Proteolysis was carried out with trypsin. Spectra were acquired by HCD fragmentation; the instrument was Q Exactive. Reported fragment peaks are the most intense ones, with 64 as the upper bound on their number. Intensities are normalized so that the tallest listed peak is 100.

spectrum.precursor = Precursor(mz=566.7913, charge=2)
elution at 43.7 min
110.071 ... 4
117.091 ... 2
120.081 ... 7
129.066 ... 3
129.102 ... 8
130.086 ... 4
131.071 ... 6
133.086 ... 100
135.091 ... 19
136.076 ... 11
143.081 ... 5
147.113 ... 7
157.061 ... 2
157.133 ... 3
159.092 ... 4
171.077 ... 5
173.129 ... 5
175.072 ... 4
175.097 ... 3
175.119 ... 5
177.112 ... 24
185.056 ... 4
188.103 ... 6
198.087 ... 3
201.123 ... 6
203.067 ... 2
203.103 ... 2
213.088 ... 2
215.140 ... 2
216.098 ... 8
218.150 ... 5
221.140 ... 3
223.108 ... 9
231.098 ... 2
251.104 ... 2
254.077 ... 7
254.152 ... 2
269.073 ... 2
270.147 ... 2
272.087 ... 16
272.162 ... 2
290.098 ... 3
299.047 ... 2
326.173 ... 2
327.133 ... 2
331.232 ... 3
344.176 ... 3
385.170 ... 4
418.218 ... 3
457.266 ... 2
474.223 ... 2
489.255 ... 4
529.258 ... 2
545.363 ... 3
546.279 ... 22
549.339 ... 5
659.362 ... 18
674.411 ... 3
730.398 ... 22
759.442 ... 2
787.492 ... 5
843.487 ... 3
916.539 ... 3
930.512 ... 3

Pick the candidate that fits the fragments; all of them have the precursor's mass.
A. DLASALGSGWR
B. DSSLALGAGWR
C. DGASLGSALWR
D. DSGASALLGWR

It is B, DSSLALGAGWR. b and y ions that find a matching peak: 2 for A, 11 for B, 1 for C and 4 for D.

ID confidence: confident, 99%
What each peak is:
imm W 159.092
a2 175.072
y1 175.119
b2-H2O 185.056
b2 203.067
int SLA-H2O 254.152
b3-H2O 272.087
int SLA 272.162
b3 290.098
y2-NH3 344.176
b4-H2O 385.170
y3 418.218
b5 474.223
y4 489.255
y5-NH3 529.258
y5 546.279
y6 659.362
y7 730.398
y8 843.487
y9 930.512
Likely co-fragmented peptide: NTELETLLAK, 2+, precursor 566.32. Ions: y1 147.113, b2 216.098, y2 218.150, y3 331.232, y5 545.363, y6 674.411, y7 787.492, y8 916.539